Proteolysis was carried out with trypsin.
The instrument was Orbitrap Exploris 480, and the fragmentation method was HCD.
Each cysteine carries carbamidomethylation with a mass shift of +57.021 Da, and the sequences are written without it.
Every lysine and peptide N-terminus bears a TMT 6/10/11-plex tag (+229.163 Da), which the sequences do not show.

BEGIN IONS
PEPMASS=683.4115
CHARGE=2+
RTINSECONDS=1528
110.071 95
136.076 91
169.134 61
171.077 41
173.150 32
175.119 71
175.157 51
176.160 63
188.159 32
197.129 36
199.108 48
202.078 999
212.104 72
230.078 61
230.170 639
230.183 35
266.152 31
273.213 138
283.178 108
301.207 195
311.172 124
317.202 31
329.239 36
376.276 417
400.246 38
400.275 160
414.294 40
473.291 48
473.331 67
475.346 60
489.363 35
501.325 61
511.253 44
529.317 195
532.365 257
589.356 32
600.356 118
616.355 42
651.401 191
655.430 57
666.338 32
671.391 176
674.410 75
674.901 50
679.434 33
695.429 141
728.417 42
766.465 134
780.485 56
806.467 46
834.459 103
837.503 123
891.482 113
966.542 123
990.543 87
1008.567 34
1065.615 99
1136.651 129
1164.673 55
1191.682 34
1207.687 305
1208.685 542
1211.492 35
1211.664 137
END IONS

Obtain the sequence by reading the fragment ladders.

Precursor: m/z 683.4115; charge: 2+; neutral mass: 1364.808 Da.

y series, reading in from the C-terminus, initial value water plus a proton (19.018):
y1 376.276: +357.258 = K(+229.16)
y2 475.346: +99.070 = V
y3 532.365: +57.019 = G
y4 695.429: +163.064 = Y
y5 766.465: +71.036 = A
y6 837.503: +71.038 = A
y7 966.542: +129.039 = E
y8 1065.615: +99.073 = V
Taking the last y ion from MH+ leaves 300.20 = A with the terminal +229.16

b fragments, read from the N-terminus, starting with one proton (1.007):
b1 301.207: +300.200 = A with the terminal +229.16
b2 400.275: +99.068 = V
b3 529.317: +129.042 = E
b4 600.356: +71.039 = A
b5 671.391: +71.035 = A
b6 834.459: +163.068 = Y
b7 891.482: +57.023 = G
b8 990.543: +99.061 = V
End of the b ladder to MH+ - H2O: 357.26 = K(+229.16)

AVEAAYGVK is the matched peptide, and its calculated mass is 1364.807 Da.

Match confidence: 0.99
Marked peaks: 230.17 -> whole tag; 376.28 -> y1; 532.37 -> y3; 301.21 -> b1; 529.32 -> b3; 671.39 -> b5; 400.28 -> b2; 695.43 -> y4; 273.21 -> a1; 766.47 -> y5; 966.54 -> y7; 837.50 -> y6; 600.36 -> b4; 891.48 -> b7; 834.46 -> b6; 1065.62 -> y8; 136.08 -> Imm-Y; 990.54 -> b8; 674.41 -> precursor-H2O(2+); 501.33 -> a3; 475.35 -> y2; 674.90 -> precursor-NH3(2+)